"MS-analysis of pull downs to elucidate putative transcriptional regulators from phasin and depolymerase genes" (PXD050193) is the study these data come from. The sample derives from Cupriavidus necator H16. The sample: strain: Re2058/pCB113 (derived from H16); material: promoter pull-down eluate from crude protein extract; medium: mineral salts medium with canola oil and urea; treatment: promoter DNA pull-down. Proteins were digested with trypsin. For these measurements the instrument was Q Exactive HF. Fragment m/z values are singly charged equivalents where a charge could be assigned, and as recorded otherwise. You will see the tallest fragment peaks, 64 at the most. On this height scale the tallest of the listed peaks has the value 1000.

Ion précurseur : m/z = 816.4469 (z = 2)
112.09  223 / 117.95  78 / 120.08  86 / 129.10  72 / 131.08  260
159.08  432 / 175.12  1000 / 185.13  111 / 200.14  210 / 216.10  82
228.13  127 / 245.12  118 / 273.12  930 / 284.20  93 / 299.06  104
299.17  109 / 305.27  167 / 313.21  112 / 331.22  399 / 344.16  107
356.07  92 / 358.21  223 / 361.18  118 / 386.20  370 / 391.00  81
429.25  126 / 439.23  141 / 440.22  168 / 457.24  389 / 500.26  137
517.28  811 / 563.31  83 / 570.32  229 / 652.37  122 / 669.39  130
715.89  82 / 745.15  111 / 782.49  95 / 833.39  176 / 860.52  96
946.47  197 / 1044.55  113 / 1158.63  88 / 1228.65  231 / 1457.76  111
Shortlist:
  SANIALVLFADGERR - 0.99
Precursor error: +0.1 ppm; Intensity explained: 83%; Cleavages seen: 10 of 14; Species: Cupriavidus necator; Observed mass: 1630.879 Da; Order not shown by the fragments: S1-A2, F9-D11, G12-E13
Interpreted peaks:
Imm-R-NH3 112.09
Imm-F 120.08
a2+ 131.08
b2+ 159.08
y1+ 175.12
int(IA) 185.13
int(NI-CO) 200.14
int(NI) 228.13
a3+ 245.12
b3+ 273.12
int(ALV) 284.20
int(ANI) 299.17
y2-H2O+ 313.21
y2+ 331.22
a4+ 358.21
b4+ 386.20
a5+ 429.25
b5-H2O+ 439.23
b5-NH3+ 440.22
b5+ 457.24
y4-NH3+ 500.26
y4+ 517.28
b6+ 570.32
b7-NH3+ 652.37
b7+ 669.39
b8+ 782.49
y7-NH3+ 833.39
y8-NH3+ 946.47
y10-NH3+ 1158.63
b14+ 1457.76